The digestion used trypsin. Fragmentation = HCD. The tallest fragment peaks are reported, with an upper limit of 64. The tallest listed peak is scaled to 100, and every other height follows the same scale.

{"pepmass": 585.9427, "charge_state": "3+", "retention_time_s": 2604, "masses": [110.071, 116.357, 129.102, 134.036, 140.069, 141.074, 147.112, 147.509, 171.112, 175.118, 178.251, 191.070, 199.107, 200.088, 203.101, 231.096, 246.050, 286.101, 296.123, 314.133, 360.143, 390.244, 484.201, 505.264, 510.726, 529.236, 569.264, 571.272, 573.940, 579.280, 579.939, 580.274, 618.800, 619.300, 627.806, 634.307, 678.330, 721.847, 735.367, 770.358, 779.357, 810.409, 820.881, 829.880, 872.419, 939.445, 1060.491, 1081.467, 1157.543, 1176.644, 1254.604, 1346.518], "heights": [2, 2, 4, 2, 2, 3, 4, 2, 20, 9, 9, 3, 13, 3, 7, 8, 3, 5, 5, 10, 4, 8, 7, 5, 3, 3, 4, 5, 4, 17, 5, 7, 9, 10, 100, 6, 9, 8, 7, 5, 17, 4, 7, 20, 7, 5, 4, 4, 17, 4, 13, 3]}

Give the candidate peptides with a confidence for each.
{"PTDSTPPSTHTEDSKR": 0.99}

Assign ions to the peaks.
| m/z | ion |
|---|---|
| 110.071 | immonium H |
| 171.112 | a2 |
| 175.118 | y1 |
| 199.107 | b2 |
| 203.101 | int(TE-28) |
| 231.096 | int(TE) |
| 296.123 | b3-18 |
| 314.133 | b3 |
| 390.244 | y3 |
| 484.201 | b5-18 |
| 505.264 | y4 |
| 579.280 | y10(2+) |
| 579.939 | parent-18(3+) |
| 580.274 | parent-18(3+) M+1 |
| 618.800 | y11-18(2+) |
| 619.300 | y11-18(2+) M+1 |
| 627.806 | y11(2+) |
| 634.307 | y5 |
| 678.330 | y12(2+) |
| 721.847 | y13(2+) |
| 735.367 | y6 |
| 770.358 | y14-18(2+) |
| 779.357 | y14(2+) |
| 820.881 | y15-18(2+) |
| 829.880 | y15(2+) |
| 872.419 | y7 |
| 1060.491 | y9 |
| 1157.543 | y10 |
| 1254.604 | y11 |

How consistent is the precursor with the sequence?
The calculated m/z equals 585.9430; accordingly, the error equals -0.5 ppm.